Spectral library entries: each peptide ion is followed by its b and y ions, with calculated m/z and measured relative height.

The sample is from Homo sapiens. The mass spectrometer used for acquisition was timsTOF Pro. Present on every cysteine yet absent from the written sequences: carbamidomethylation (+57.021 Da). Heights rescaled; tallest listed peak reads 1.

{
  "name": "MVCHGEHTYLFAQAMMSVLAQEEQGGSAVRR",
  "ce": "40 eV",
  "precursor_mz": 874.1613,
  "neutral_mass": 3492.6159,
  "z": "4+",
  "moz": [391.147,476.692,558.224,608.805,688.300,714.270,723.818,750.400,787.848,793.916,823.366,851.329,859.436,888.886,924.956,960.475,997.923,1024.504,1060.023,1133.557,1228.524,1271.631,1446.629],
  "intensity": [0.821,0.846,0.862,0.333,0.431,0.317,0.748,0.895,0.602,0.918,0.659,0.545,0.382,0.659,1.000,0.463,0.521,0.732,0.683,0.553,0.398,0.317,0.171],
  "label": ["b3","b8(2+)","b9(2+)","y11(2+)","b11(2+)","b6","b12(2+)","y14(2+)","b13(2+)","y15(2+)","b14(2+)","b7","y16(2+)","b15(2+)","y17(2+)","y18(2+)","b17(2+)","y19(2+)","y20(2+)","y21(2+)","b10","y23(2+)","b12"]
}

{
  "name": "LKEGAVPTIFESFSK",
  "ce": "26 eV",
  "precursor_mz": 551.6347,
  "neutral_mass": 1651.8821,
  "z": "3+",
  "moz": [371.229,372.682,429.224,468.245,499.287,528.274,597.288,598.356,744.356,796.456,857.440,909.540,958.488,1055.541],
  "intensity": [1.000,0.920,0.788,0.504,0.389,0.726,0.575,0.743,0.381,0.646,0.832,0.469,0.089,0.345],
  "label": ["b3","y6(2+)","y7(2+)","y4","b5","y9(2+)","y5","b6","y6","b8","y7","b9","y8","y9"]
}

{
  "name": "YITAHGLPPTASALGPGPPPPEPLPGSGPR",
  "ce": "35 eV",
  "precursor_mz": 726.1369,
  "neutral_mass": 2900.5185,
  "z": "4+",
  "moz": [285.653,342.195,416.225,473.247,503.769,552.296,561.801,570.299,600.822,605.317,640.835,643.320,649.349,683.383,725.888,726.386,754.896,756.404,780.436,802.925,853.457,976.515,1006.532,1122.594],
  "intensity": [0.533,0.560,0.640,0.573,1.000,0.713,0.500,0.693,0.900,0.433,0.900,0.560,0.560,0.553,0.407,0.140,0.593,0.854,0.773,0.227,0.060,0.580,0.387,0.840],
  "label": ["y6(2+)","y7(2+)","y4","y5","y10(2+)","y11(2+)","b11(2+)","y6","y12(2+)","b12(2+)","b13(2+)","b6","y13(2+)","y7","b15(2+)","y15(2+)","y16(2+)","b7","y8","b17(2+)","b8","y21(2+)","y10","b11"]
}

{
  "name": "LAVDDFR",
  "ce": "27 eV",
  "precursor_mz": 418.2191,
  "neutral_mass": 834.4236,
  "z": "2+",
  "moz": [322.187,437.214,552.241,651.310,661.319,722.347],
  "intensity": [0.485,0.292,0.377,1.000,0.392,0.708],
  "label": ["y2","y3","y4","y5","b6","y6"]
}

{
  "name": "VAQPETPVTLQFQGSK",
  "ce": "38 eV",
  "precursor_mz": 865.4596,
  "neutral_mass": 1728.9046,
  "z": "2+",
  "moz": [291.166,299.171,419.225,525.267,566.293,626.314,694.352,807.436,822.436,908.484,1007.552,1104.605,1164.626,1205.652,1311.694,1431.748,1559.806],
  "intensity": [0.914,0.953,0.487,0.593,0.606,1.000,0.380,0.127,0.393,0.547,0.373,0.733,0.413,0.140,0.667,0.373,0.280],
  "label": ["y3","b3","y4","b5","y5","b6","y6","y7","b8","y8","y9","y10","b11","y11","b12","y13","y14"]
}

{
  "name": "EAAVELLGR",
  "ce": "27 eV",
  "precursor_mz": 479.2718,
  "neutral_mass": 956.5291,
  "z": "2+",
  "moz": [345.224,458.309,587.351,613.319,686.420,757.457,828.494],
  "intensity": [0.662,0.961,1.000,0.559,0.597,0.649,0.688],
  "label": ["y3","y4","y5","b6","y6","y7","y8"]
}

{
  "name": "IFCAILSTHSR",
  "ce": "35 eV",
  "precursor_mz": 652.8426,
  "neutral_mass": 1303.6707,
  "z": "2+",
  "moz": [421.190,492.228,587.290,605.312,700.374,813.458,884.495,1044.526],
  "intensity": [0.644,1.000,0.655,0.977,0.540,0.609,0.874,0.471],
  "label": ["b3","b4","y5","b5","y6","y7","y8","y9"]
}